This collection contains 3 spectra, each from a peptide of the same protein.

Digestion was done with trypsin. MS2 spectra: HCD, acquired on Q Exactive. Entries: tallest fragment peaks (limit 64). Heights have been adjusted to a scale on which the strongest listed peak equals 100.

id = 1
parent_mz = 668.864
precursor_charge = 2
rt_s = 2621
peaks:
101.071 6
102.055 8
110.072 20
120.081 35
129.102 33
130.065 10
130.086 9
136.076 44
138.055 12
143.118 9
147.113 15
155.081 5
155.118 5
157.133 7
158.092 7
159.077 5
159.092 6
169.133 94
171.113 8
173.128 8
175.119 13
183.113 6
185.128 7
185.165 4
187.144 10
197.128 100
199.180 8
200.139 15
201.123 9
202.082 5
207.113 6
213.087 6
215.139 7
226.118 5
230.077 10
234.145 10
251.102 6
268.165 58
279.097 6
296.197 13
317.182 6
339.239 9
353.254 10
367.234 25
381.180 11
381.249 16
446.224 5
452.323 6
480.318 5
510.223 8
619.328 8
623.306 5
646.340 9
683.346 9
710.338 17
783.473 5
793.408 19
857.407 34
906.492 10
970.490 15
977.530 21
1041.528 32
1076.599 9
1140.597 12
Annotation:
y1	147.113
y2	234.145
y3	381.180
y4	510.223
y5	623.306
y6	710.338
y7	857.407
y8	970.490
y9	1041.528
y10	1140.597
y11^2	619.328
b2	197.128
b3	296.197
b4	367.234
b5	480.318
y1-H2O	129.102
y1-NH3	130.086
y3-CH4SO	317.182
y4-CH4SO	446.224
y6-CH4SO	646.340
y7-CH4SO	793.408
y8-CH4SO	906.492
y9-CH4SO	977.530
y10-CH4SO	1076.599
a2	169.133
a4	339.239
a5	452.323
int. VA-CO	143.118
int. AI-CO	157.133
int. VA	171.113
int. SL-CO	173.128
int. SL-H2O	183.113
int. AI	185.128
int. SL	201.123
int. PVA	268.165
int. PVAI	381.249
imm(E)	102.055
imm(F)	120.081
Possible sequences:
1) VPVAIFSLEM[Oxidation]SK [confident]

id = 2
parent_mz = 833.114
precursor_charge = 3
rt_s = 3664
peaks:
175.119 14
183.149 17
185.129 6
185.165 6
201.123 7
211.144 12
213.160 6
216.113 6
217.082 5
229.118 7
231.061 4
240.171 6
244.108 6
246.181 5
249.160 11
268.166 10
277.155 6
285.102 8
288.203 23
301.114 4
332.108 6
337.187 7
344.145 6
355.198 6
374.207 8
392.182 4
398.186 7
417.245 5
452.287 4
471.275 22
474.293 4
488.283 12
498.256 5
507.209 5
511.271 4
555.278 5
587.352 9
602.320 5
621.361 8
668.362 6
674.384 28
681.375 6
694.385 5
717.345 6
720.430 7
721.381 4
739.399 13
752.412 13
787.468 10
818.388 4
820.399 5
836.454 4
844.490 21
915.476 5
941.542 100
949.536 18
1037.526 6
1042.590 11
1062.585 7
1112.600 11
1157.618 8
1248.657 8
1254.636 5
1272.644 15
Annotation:
y1	175.119
y2	288.203
y3	417.245
y4	488.283
y5	587.352
y6	674.384
y7	787.468
y8	844.490
y9	941.542
y9^2	471.275
y10	1042.590
y11	1157.618
y12	1272.644
b2	185.129
b5	452.287
b7	668.362
b8	739.399
b9	836.454
b10	949.536
b11	1112.600
y12-H2O	1254.636
int. PL-CO	183.149
int. LS	201.123
int. PL	211.144
int. SE	217.082
int. ID	229.118
int. DD	231.061
int. IY-CO	249.160
int. LGP	268.166
int. IY	277.155
int. DDT	332.108
int. IDD	344.145
int. GPLS	355.198
int. PIY	374.207
int. YID	392.182
int. PLSEA	498.256
int. YIDD	507.209
int. PIYID	602.320
int. PIYIDD	717.345
Possible sequences:
1) ALGPLSEAPIYIDDTPGLSVAEIR [confident]

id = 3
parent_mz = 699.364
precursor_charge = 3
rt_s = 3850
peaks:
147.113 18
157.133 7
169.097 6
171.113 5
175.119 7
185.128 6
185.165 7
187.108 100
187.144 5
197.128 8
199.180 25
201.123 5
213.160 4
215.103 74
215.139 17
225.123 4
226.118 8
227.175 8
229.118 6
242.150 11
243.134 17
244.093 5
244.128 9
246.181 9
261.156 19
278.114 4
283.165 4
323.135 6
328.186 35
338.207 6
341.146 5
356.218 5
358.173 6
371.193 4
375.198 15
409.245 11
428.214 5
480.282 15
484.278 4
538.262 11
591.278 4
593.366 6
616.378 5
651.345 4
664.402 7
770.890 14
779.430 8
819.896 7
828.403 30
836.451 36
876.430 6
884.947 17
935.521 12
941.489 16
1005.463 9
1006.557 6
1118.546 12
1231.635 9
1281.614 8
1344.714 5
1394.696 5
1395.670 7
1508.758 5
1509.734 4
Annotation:
y1	147.113
y2	261.156
y3	375.198
y4	538.262
y5	651.345
y12^2	770.890
y13^2	828.403
y14^2	884.947
y15^2	941.489
b2	215.103
b3	328.186
y2-NH3	244.128
y3-NH3	358.173
y13-NH3^2	819.896
y14-NH3^2	876.430
a2	187.108
int. VL-CO	185.165
int. LI-CO	199.180
int. ID-CO	201.123
int. VL	213.160
int. LE-CO	215.139
int. LE-H2O	225.123
int. LI	227.175
int. ID	229.118
int. LE	243.134
int. YN	278.114
Possible sequences:
1) DVLIDTFNRLEELYNNK [confident]

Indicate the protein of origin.
Replicative DNA helicase (Cthe_2256, A3DHM9, Acetivibrio thermocellus).

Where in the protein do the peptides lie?
DVLIDTFNRLEELYNNK (164-180), VPVAIFSLEMSK (233-244), ALGPLSEAPIYIDDTPGLSVAEIR (279-302).

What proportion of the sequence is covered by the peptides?
Sequence coverage is 12% (53 of 445 residues).